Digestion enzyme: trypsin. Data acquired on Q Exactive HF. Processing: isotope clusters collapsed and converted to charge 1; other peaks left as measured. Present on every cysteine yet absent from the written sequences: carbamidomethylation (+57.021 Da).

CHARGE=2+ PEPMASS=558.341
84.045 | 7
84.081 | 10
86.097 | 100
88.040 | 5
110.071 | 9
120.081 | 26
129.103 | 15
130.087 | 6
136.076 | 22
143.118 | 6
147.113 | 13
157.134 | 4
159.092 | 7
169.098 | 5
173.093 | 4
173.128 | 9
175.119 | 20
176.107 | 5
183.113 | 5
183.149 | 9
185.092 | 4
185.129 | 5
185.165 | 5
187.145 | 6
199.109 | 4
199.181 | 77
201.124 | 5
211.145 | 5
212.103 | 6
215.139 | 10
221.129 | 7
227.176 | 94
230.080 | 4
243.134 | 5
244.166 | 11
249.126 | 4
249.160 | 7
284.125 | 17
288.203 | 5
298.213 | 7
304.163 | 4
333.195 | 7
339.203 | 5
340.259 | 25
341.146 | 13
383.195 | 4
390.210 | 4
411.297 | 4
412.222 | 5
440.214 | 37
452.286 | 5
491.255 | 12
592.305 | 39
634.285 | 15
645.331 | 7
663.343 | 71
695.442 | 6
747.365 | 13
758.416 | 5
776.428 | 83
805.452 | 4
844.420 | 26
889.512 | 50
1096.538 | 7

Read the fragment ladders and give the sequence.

The precursor is at m/z 558.341, its charge is 2+, and its neutral mass is 1114.667 Da.

y series from the C-terminal end, starting value H2O + H+ (19.018):
y1 175.119: +156.101 = R
y3 390.210: +215.091 = possibly N + T, or Q + S (order not shown)
y4 491.255: +101.045 = T
y5 592.305: +101.050 = T
y6 663.343: +71.038 = A
y7 776.428: +113.085 = L/I
y8 889.512: +113.084 = L/I
Last y ion to MH+: 226.16 = maybe L/I + L/I

The b ions, taken from the N-terminus, build up from a proton (1.007):
b2 227.176: +226.169 = maybe L/I + L/I
b3 340.259: +113.083 = L/I

From these steps alone: {226.169}LLATT{215.091}R. Read L as L or I.

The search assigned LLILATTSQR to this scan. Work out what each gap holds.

226.169 Da is LL, whose residues add up to 226.168.
215.091 Da is SQ, whose residues add up to 215.091.
Total: 1114.671 Da calculated, 1114.667 Da from the precursor.

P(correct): 99%
What each peak is:
ion	m/z
Imm-Q-NH3	84.05
Imm-L/I	86.10
int LA-CO	157.13
int AT	173.09
y1	175.12
int LA	185.13
a2	199.18
b2	227.18
int ILA	298.21
b3	340.26
y3	390.21
int LILA	411.30
y4	491.26
y5	592.31
y6-H2O	645.33
y6	663.34
y7-H2O	758.42
y7	776.43
y8	889.51